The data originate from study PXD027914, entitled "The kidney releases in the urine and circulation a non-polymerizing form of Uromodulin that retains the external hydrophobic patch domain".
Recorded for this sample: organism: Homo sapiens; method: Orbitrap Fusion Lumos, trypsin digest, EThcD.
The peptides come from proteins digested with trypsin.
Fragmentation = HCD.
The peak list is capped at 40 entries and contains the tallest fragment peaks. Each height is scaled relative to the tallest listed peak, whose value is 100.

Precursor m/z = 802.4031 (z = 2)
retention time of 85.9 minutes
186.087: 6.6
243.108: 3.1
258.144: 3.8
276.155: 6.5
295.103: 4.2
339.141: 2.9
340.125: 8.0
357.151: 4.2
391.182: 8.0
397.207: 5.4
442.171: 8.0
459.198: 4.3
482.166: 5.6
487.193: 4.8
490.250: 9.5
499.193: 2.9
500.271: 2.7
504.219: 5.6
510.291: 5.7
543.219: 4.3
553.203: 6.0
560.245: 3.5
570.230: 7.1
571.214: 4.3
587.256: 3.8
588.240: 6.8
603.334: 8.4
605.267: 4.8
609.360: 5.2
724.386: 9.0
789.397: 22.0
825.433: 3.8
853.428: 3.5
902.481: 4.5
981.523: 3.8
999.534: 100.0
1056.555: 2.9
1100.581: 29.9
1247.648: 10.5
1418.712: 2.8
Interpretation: ANGNFTPIGEIVDEK
How sure: confident, 99%
Next best: -
Modifications: none | Molecular formula: C70H110N18O25 | Calculated mass: 1602.7890 Da | Matched intensity: 80% | Precursor neutral mass: 1602.792 Da | Order not fixed by the main ion series: A1-N2, G9-E10, E14-K15
Assigned peaks:
b_2	186.087
b_3	243.108
y_2-H2O	258.144
y_2	276.155
b_4-H2O	339.141
b_4-NH3	340.125
b_4	357.151
y_3	391.182
int. PIGE	397.207
b_5-NH3	487.193
y_4	490.250
y_9^2	500.271
b_5	504.219
int. PIGEI	510.291
b_6-H2O	587.256
b_6-NH3	588.240
y_5	603.334
b_6	605.267
int. PIGEIV	609.360
y_7	789.397
y_8	902.481
y_9-H2O	981.523
y_9	999.534
y_10	1100.581
y_11	1247.648
y_13	1418.712